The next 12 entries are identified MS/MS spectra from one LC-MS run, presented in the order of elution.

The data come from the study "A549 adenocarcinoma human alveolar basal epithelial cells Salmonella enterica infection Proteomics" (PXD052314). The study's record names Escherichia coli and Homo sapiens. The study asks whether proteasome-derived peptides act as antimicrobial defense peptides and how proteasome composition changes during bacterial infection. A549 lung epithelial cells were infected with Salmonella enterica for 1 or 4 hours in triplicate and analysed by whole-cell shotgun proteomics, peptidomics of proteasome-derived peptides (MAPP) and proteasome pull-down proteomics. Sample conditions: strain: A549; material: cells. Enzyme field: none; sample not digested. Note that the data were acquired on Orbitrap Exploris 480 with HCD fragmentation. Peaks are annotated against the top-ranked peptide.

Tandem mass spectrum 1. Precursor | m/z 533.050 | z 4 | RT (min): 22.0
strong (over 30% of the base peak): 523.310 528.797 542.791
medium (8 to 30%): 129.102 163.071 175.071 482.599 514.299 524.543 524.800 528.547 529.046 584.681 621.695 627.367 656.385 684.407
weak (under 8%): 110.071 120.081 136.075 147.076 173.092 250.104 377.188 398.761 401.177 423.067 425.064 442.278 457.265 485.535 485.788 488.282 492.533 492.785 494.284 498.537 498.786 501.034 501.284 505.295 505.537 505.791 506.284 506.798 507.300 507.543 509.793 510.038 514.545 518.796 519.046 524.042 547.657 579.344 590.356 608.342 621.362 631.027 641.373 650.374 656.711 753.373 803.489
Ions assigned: y2 +SG at 163.071; y3 +S at 250.104; y10++ at 523.310; y13+++ +ERD at 482.599; b6 at 684.407; b9++ +ERD at 542.791; b15+++ at 584.681; b16+++ +Q at 627.367; precursor-H2O++++ at 528.547; precursor-NH3++++ at 528.797; internal-SS-CO at 147.076; internal-SS at 175.071; internal-ERD at 401.177; precursor-NH3++++ 13C at 529.046
Call: RLTIAEERDKRLAAKQSSG - 0.90
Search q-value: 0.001
Residues whose order the peaks leave open: R1-E6, E7-D9, K10-K15, S18-G19

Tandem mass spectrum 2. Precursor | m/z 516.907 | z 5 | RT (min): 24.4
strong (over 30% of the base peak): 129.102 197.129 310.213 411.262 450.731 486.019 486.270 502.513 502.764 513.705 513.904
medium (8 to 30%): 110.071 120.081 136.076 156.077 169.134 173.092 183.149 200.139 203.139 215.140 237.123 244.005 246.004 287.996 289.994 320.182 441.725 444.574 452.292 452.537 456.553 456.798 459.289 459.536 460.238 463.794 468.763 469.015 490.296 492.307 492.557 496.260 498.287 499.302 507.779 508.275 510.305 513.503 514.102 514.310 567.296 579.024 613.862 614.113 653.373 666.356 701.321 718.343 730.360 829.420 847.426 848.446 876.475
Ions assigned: y2 +FA at 237.123; y4 +KM at 496.260; y5 +A at 567.296; y6 +Y at 730.360; y7 +V at 829.420; y8++ +A at 450.731; precursor-NH3^5 at 513.503; immonium F at 120.081; immonium Y at 136.076; precursor-NH3^5 13C at 513.705; precursor-NH3^5 13C2 at 513.904; precursor-NH3^5 13C3 at 514.102
Call: KVKQKIKAQKDKEKAVYAKMFA - 0.90
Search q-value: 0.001
Residues whose order the peaks leave open: K1-K14, K19-M20, F21-A22

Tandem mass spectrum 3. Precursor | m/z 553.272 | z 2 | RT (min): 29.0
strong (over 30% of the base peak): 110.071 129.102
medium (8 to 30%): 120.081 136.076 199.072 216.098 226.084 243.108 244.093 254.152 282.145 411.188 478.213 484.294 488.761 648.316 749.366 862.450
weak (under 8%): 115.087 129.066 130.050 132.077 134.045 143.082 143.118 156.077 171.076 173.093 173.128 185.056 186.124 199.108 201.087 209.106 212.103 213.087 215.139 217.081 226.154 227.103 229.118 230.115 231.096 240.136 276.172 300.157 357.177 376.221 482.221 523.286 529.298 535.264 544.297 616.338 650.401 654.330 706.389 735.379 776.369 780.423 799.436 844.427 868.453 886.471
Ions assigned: y1 +D at 134.045; y4 +KES at 478.213; y6 +GI at 648.316; y7 +T at 749.366; y8 +L at 862.450; b2 +NE at 244.093; b3 +L at 357.177; b2-H2O at 226.084; a2 at 216.098
Call: NELTGIKESD - 0.99
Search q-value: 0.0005
Residues whose order the peaks leave open: N1-E2, G5-I6, K7-S9

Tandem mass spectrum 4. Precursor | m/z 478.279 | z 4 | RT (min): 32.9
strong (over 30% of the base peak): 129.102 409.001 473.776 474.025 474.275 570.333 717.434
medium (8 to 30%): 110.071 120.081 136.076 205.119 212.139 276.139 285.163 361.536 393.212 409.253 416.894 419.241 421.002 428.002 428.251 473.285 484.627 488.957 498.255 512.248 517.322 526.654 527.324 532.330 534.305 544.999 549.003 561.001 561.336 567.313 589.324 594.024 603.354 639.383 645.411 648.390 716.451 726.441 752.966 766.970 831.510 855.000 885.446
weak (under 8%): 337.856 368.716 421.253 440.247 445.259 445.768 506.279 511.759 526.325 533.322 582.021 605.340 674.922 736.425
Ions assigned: y3 +RIM at 419.241; y4 +I at 532.330; y5 +L at 645.411; y6 +A at 716.451; y11++ at 648.390; y13++ +GV at 726.441; y13+++ at 484.627; y14+++ +K at 527.324; y11-H2O++ at 639.383; y13-H2O++ at 717.434; b5-H2O at 498.255; b11-NH3++ at 589.324; precursor-H2O++++ at 473.776; precursor-NH3++++ at 474.025; immonium H at 110.071; precursor-NH3++++ 13C at 474.275
Call: QAMKGVGTRHKALIRIM - 0.90
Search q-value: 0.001
Residues whose order the peaks leave open: Q1-M3, G5-V6, G7-K11, R15-M17

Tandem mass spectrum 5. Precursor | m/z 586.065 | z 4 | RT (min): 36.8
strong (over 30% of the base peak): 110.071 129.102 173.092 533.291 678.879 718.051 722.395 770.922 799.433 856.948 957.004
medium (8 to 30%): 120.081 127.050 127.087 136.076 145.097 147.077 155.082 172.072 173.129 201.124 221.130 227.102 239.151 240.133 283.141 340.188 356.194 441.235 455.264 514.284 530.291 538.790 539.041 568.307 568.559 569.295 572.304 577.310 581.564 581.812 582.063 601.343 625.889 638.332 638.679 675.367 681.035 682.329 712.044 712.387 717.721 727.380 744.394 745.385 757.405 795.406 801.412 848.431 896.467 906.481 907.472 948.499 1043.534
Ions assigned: y1 +Q at 147.077; y6 at 601.343; y12++ at 678.879; y13++ +S at 722.395; y14++ +P at 770.922; y14+++ at 514.284; y15++ +G at 799.433; y15+++ at 533.291; y16++ +D at 856.948; y17++ +V at 906.481; y18++ +T at 957.004; y19+++ +K at 681.035; y21+++ +TQ at 757.405; y21++++ at 568.307; b2 +AT at 173.092; b5 +QKT at 530.291; b7 +VD at 744.394; b8 +G at 801.412; y10-H2O++ at 577.310; y16-NH3++ at 848.431; y18-NH3++ at 948.499; b2-H2O at 155.082; b3-H2O at 283.141; a2 at 145.097; precursor-H2O++++ at 581.564; precursor-NH3++++ at 581.812; internal-TV-CO at 173.129; internal-TV at 201.124; y21++++ 13C at 568.559; precursor-NH3++++ 13C at 582.063
Call: ATQKTVDGPSGKLWRDGRGALQ - 0.99
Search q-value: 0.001
Residues whose order the peaks leave open: G11-D16, G17-L21

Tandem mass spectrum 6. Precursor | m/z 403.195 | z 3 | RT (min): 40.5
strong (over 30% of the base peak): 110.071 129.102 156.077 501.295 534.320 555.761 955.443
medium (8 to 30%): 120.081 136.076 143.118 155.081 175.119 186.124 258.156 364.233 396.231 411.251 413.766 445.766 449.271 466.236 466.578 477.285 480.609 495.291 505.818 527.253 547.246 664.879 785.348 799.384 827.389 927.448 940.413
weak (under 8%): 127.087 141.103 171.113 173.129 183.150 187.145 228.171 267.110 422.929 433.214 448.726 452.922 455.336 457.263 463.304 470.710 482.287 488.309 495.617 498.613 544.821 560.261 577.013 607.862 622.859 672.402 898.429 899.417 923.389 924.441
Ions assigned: y1 +H at 156.077; y7 at 940.413; y7++ at 470.710; y8++ +L at 527.253; y9++ +G at 555.761; b2 +PG at 155.081; b8 at 924.441; y2-NH3 at 267.110; y7-NH3 at 923.389; y9-NH3++ at 547.246; a2 at 127.087; immonium H at 110.071; immonium F at 120.081; immonium Y at 136.076
Call: PGLSCRFYQH - 0.99
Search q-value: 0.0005
Residues whose order the peaks leave open: S4-Y8

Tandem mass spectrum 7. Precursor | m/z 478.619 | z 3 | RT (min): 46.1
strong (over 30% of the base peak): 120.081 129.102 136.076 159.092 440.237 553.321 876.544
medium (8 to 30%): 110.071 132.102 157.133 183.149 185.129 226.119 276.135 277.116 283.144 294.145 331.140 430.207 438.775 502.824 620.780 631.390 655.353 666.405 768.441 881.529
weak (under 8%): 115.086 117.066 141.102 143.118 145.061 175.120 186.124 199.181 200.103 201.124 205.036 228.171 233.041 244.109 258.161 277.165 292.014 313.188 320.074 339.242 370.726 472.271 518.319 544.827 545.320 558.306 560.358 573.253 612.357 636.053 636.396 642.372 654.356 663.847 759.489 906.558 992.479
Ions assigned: y4 at 440.237; y5 +I at 553.321; y5++ at 277.165; y6 +I at 666.405; y8 +PI at 876.544; y8++ at 438.775; y9++ +K at 502.824; b2 +SG at 145.061; b3 +W at 331.140; b4 +V at 430.207; b5 +K at 558.306; b6 +P at 655.353; b7 +I at 768.441; b8 +I at 881.529; a2 at 117.066; internal-KPI at 339.242; immonium H at 110.071; immonium W at 159.092
Call: SGWVKPIIIGRHA - 0.99
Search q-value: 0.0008
Residues whose order the peaks leave open: S1-G2, G10-A13

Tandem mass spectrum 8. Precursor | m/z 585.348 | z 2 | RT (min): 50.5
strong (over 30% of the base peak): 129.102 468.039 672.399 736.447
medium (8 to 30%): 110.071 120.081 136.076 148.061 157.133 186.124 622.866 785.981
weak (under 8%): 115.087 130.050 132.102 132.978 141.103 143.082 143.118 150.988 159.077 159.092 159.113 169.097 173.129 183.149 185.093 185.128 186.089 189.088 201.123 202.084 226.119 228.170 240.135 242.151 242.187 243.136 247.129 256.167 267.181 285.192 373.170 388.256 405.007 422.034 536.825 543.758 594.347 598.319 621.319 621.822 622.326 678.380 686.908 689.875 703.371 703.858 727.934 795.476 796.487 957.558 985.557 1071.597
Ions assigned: y1 +I at 132.102; y3 +KQ at 388.256; b2 +AL at 185.128; b3 +G at 242.151; b6 +QEV at 598.319; y2-NH3 at 243.136; a2 at 157.133
Call: ALGQEVAIKQI - 0.90
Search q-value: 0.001
Residues whose order the peaks leave open: A1-L2, Q4-V6, A7-I8, K9-Q10

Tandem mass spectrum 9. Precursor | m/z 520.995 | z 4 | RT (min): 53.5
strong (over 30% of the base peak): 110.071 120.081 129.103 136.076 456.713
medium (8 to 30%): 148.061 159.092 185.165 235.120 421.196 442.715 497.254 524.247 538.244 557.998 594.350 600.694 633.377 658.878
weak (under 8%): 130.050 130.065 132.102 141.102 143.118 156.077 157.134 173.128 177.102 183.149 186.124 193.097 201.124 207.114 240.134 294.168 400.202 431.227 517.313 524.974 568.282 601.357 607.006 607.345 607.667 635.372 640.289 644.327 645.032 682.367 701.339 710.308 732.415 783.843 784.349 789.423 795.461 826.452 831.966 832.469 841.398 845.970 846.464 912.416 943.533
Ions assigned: y1 +L at 132.102; y3 +HM at 400.202; y4 +P at 497.254; y5 +F at 644.327; y6 +G at 701.339; b2 +RH at 294.168; b3 +H at 431.227; b4 +H at 568.282; b7++ +TDG at 421.196; b8 +A at 912.416; b8++ at 456.713; b9++ +Y at 538.244; b11++ +FG at 640.289; b3-H2O++ at 207.114; b14-H2O++ at 783.843; internal-PH at 235.120; immonium H at 110.071; immonium F at 120.081; immonium Y at 136.076; b14-H2O++ 13C at 784.349
Call: RHHHTDGAYFGTGFPHML - 0.99
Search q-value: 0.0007
Residues whose order the peaks leave open: R1-H2, T5-G7, F10-G11, H16-M17

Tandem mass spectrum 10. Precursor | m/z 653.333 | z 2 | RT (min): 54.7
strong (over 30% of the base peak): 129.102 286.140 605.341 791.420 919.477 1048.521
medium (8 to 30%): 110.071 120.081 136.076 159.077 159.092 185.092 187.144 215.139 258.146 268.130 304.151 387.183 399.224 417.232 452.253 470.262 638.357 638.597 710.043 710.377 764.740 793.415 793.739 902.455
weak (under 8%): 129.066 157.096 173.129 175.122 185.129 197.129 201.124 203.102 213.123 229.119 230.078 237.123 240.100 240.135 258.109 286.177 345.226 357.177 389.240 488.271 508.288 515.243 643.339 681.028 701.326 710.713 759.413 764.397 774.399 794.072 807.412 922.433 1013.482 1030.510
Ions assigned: y3 +RAV at 345.226; y4 +Y at 508.288; y5 +P at 605.341; y6 +W at 791.420; y7 +Q at 919.477; y8 +E at 1048.521; b2 +TG at 159.077; b3 +V at 258.146; b5 +EQ at 515.243; b6 +W at 701.326; y6-NH3 at 774.399; y7-NH3 at 902.455; y8-H2O at 1030.510; b3-H2O at 240.135; internal-GV-CO at 129.102; internal-GV at 157.096; internal-VE-CO at 201.124; internal-VE at 229.119; internal-EQ-H2O at 240.100; internal-EQ at 258.109; internal-GVE-H2O at 268.130; internal-GVE at 286.140; internal-VEQ at 357.177; immonium Y at 136.076; immonium W at 159.092
Call: TGVEQWPYRAV - 0.99
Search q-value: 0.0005
Residues whose order the peaks leave open: T1-G2, R9-V11

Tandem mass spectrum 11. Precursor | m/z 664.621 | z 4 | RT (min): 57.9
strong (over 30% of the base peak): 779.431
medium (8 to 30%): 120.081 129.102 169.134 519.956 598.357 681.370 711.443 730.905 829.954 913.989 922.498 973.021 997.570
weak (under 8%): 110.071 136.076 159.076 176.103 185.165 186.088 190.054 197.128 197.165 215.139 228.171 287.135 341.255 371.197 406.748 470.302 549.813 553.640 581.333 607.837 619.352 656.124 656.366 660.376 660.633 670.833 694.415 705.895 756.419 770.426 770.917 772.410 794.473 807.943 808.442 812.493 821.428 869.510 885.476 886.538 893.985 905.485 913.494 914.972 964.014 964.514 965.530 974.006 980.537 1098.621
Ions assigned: y10++ at 607.837; y11++ +F at 681.370; y12++ +V at 730.905; y13++ +P at 779.431; y13+++ at 519.956; y14++ +T at 829.954; y14+++ at 553.640; y15++ +Q at 893.985; y16++ +G at 922.498; y17++ +T at 973.021; b2 +KV at 228.171; b3 +L at 341.255; b4 +E at 470.302; b5 +Q at 598.357; b6 +L at 711.443; b7 +T at 812.493; b7++ at 406.748; b8 +G at 869.510; b9 +Q at 997.570; b10 +T at 1098.621; b10++ at 549.813; y13-H2O++ at 770.426; y13-NH3++ at 770.917; y15-NH3++ at 885.476; y16-H2O++ at 913.494; y16-NH3++ at 913.989; y17-H2O++ at 964.014; y17-NH3++ at 964.514; b5-NH3 at 581.333; b6-NH3 at 694.415; b7-H2O at 794.473; b9-NH3 at 980.537; internal-TG at 159.076; internal-PV-CO at 169.134; internal-GQ at 186.088; internal-PV at 197.128; internal-LT at 215.139; internal-TGQ at 287.135; immonium F at 120.081; immonium Y at 136.076
Call: KVLEQLTGQTPVFSKARYTVRSF - 0.99
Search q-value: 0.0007
Residues whose order the peaks leave open: K1-V2, S14-F23

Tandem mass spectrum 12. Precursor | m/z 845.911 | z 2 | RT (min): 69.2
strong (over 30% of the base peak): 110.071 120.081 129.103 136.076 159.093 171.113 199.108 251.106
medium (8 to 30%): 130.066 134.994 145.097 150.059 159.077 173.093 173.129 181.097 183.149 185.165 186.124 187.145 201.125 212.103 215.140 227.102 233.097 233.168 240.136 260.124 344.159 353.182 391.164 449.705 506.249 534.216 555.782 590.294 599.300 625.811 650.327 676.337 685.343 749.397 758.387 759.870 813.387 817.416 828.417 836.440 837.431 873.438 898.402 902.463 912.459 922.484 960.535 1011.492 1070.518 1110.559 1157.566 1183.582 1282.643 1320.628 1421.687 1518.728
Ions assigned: y1 +M at 150.059; y2 +T at 251.106; y7 at 758.387; y11 at 1157.566; y12 +Y at 1320.628; y13 +T at 1421.687; y14 +P at 1518.728; y14++ at 759.870; b2 +AT at 173.093; b11 at 1183.582; b12 +V at 1282.643; b13++ +S at 685.343; y2-H2O at 233.097; y4-H2O at 391.164; b4-H2O at 353.182; b13-H2O++ at 676.337; a2 at 145.097; internal-SAT at 260.124; immonium H at 110.071; immonium Y at 136.076
Call: ATPTYGDLNHLVSATM - 0.99
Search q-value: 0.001
Residues whose order the peaks leave open: A1-T2, G6-N9, H10-L11